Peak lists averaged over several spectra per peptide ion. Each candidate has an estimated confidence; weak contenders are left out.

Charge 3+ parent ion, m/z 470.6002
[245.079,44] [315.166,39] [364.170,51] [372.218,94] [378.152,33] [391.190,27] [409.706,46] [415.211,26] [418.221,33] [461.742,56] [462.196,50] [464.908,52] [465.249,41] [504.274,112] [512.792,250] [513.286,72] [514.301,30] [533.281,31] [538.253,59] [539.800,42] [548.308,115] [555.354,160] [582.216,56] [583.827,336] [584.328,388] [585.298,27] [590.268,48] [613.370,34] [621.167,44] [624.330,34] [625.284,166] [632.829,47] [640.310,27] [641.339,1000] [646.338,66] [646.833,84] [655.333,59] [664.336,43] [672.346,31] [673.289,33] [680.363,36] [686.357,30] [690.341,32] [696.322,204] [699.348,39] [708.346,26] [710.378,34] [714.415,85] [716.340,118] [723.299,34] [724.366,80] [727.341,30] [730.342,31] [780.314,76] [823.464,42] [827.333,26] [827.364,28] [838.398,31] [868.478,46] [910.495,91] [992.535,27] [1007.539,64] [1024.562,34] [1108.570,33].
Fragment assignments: 555.354 y5, 512.792 y9(2+), 548.308 y10(2+) +A, 583.827 y11(2+) +A, 641.339 y12(2+) +D, 315.166 b3 +KDA, 533.281 b10(2+), 823.464 y7-17, 910.495 y8-17, 1007.539 y9-17, 504.274 y9-17(2+), 539.800 y10-17(2+), 632.829 y12-17(2+), 838.398 b8-17, 680.363 int. PSERPI, 513.286 y9(2+) iso1, 584.328 y11(2+) iso1
Sequence: KDAAPSERPILGR (firm, 99%)
Elemental formula: C60H104N20O19
Calculated monoisotopic mass: 1408.7787 Da
Explained intensity: 54%
Cleavages seen: 6 of 12
Order not shown by the fragments: P5-R8, P9-I10, L11-R13

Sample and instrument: Sample source (organism): Zea mays. Ion dissociation was performed by CID.